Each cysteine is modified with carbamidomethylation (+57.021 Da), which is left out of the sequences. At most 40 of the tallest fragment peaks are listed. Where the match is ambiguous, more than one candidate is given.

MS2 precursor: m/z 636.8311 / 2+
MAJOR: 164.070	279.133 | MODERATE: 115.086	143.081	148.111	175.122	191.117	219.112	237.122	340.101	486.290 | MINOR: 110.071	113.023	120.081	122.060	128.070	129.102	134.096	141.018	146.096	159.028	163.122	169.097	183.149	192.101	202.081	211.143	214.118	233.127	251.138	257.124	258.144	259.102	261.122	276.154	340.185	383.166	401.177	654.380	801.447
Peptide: [Carbamyl]-VNSGAFPAPIEK
Confidence in the match: high, 90%
Not ruled out: none in contention
Elemental formula: C57H89N15O18; Monoisotopic mass: 1271.6510 Da; Explained intensity: 19%; Bond coverage: 7 of 11; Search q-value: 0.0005; Precursor neutral mass: 1271.648 Da; Residues the ladder does not order: S3-G4, P7-A8, P9-I10, E11-K12
Labelled peaks: 276.154 is y2, 486.290 is y4, 654.380 is y6, 801.447 is y7, 143.081 is b1, 257.124 is b2, 401.177 is b4, 129.102 is y1-H2O, 258.144 is y2-H2O, 383.166 is b4-H2O, 115.086 is a1, 120.081 is imm. F

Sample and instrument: The sample was prepared from Rattus norvegicus. Recorded for this sample: method: nanoLC-MS/MS, data-dependent acquisition, label-free. Proteins were subjected to digestion with trypsin.